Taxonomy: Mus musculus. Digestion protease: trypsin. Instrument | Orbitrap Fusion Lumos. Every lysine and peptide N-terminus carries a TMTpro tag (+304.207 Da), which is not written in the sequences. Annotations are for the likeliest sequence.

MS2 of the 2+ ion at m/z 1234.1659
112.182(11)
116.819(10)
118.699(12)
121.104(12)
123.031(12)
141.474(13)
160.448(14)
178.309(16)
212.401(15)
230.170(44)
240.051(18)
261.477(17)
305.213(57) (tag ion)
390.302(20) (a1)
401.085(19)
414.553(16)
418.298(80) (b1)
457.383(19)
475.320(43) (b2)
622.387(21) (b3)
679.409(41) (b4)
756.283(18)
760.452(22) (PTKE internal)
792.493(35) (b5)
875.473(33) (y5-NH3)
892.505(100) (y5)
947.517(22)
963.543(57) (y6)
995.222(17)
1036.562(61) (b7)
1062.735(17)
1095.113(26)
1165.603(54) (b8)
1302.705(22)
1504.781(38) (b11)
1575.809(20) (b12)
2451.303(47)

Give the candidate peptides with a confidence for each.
{"LGFGLEDEPLEAPTKEN": "near certain"}

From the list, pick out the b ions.
b1, b2, b3, b4, b5, b7, b8, b11 and b12.

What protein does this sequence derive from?
Erlin-2 (Erlin2, Q8BFZ9), residues 324 to 340.